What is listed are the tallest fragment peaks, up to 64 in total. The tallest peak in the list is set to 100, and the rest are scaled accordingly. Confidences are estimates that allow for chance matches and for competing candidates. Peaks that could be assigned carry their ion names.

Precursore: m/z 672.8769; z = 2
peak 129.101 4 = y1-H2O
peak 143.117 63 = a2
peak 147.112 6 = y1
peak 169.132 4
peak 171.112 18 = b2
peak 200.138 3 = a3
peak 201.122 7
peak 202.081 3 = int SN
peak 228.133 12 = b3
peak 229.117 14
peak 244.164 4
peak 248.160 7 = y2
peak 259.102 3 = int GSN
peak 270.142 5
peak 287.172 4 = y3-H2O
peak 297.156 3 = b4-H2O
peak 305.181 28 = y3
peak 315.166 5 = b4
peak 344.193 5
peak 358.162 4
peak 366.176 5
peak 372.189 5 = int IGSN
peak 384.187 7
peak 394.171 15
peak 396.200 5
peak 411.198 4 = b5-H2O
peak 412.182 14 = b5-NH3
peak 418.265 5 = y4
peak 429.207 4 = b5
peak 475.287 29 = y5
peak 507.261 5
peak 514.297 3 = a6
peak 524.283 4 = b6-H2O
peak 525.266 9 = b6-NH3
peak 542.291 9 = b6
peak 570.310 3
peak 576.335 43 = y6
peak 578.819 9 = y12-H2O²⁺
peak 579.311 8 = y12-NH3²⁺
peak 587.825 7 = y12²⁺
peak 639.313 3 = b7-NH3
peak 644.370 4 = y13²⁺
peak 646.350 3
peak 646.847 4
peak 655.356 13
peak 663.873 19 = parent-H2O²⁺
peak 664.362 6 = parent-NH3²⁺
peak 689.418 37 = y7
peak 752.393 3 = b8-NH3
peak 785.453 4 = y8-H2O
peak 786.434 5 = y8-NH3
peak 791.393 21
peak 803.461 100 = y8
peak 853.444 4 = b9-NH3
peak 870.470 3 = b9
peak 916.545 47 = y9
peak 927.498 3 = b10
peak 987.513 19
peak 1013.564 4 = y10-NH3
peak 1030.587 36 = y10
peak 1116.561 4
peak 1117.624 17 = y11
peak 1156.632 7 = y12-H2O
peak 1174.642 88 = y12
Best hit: GIGSNLNLTGLGTK - 0.99
Modifications: none; Molecular formula: C57H101N17O20; Theoretical neutral mass: 1343.7409 Da; Error: -1.2 ppm; Intensity explained: 83%; Cleavages seen: 13 of 13; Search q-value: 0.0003; Precursor neutral mass: 1343.739 Da; Order not shown by the fragments: none

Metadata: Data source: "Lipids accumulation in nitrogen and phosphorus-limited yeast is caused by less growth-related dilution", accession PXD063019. Species in the dataset: Yarrowia lipolytica and Rhodotorula toruloides. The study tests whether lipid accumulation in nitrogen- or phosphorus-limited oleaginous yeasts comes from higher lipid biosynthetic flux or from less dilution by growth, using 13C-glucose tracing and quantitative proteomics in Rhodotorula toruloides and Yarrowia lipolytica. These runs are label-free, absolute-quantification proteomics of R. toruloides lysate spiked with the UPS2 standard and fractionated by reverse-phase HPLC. The sample: strain: IFO0880; material: cells; method: label-free data-dependent acquisition, Orbitrap Fusion Lumos. Proteins were subjected to digestion with trypsin. Fragmented by HCD.